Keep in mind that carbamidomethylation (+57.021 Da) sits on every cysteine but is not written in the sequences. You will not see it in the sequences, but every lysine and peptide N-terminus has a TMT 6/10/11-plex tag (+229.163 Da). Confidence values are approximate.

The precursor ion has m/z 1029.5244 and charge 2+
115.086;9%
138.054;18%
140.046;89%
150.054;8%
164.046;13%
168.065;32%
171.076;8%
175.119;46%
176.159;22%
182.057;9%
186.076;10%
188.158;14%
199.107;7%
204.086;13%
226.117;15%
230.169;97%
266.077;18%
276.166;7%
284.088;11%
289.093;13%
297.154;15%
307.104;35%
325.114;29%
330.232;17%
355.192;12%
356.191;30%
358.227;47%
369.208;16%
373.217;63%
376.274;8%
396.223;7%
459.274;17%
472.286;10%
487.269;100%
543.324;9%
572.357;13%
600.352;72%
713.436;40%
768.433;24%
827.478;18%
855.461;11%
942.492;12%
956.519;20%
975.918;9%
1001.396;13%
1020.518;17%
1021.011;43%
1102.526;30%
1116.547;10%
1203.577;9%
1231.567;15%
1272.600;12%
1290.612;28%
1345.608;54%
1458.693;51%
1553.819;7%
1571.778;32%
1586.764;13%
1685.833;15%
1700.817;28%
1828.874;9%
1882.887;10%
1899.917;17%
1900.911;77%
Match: QEIINECSSPQAVPTR
Probability correct: 0.99
Alternative assignments: none close
Modifications: only the fixed ones
Chemical formula: C83[13C]4H145N24[15N]O30S
Theoretical neutral mass: 2057.0414 Da
Mass error: -3.5 ppm
Bonds covered: 14 of 15
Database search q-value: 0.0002
Order taken from the database: P10-Q11
Assigned peaks:
- y1, 175.119
- y2, 276.166
- y3, 373.217
- y4, 472.286
- y5, 543.324
- y7, 768.433
- y8, 855.461
- y9, 942.492
- y10, 1102.526
- y11, 1231.567
- y12, 1345.608
- y13, 1458.693
- y14, 1571.778
- y15, 1700.817
- b1, 358.227
- b2, 487.269
- b3, 600.352
- b4, 713.436
- b5, 827.478
- b6, 956.519
- b7, 1116.547
- b8, 1203.577
- b9, 1290.612
- b12, 1586.764
- b13, 1685.833
- y3-NH3, 356.191
- b9-H2O, 1272.600
- a1, 330.232
- a2, 459.274
- a3, 572.357
- precursor-H2O++, 1020.518
- precursor-NH3++, 1021.011
- int PT, 199.107
- int PQ, 226.117
- int PQA, 297.154
- int PQAV, 396.223
- intact tag, 230.169

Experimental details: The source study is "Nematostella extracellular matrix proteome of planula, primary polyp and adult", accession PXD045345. Organism(s): Nematostella vectensis. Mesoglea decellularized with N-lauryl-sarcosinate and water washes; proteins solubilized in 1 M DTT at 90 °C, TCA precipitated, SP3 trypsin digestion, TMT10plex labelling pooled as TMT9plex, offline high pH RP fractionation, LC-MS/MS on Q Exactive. Experimental condition: material: decellularized mesoglea (extracellular matrix). Protease used: trypsin. Tandem mass spectra were obtained on Q Exactive.